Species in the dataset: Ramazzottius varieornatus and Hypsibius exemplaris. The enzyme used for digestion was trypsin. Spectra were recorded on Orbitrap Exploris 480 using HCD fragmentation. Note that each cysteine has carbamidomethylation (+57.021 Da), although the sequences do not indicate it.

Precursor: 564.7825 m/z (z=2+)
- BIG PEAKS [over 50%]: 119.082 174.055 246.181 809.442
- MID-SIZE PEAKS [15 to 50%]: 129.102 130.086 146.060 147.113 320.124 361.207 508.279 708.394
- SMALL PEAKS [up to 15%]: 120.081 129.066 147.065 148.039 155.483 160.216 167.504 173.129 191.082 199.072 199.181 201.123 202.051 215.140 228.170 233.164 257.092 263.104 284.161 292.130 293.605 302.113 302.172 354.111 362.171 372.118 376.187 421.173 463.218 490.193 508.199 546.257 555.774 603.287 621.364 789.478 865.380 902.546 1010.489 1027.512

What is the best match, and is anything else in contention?
* TW(+31.99)TSIFDVK	0.90

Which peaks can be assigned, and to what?
809.442: y7
246.181: y2
320.124: b2
708.394: y6
147.113: y1
508.279: y4
361.207: y3
129.102: y1-H2O
130.086: y1-NH3
621.364: y5
292.130: a2
120.081: imm F
284.161: internal-TSI-H2O
421.173: b3
463.218: internal-SIFD
376.187: internal-IFD
490.193: b4-H2O
1010.489: y8-NH3
1027.512: y8
201.123: internal-SI
228.170: y2-H2O
362.171: internal-FDV
263.104: internal-FD
302.113: b2-H2O
865.380: b7-H2O
508.199: b4
555.774: precursor-H2O++
603.287: b5-H2O
173.129: internal-SI-CO
302.172: internal-TSI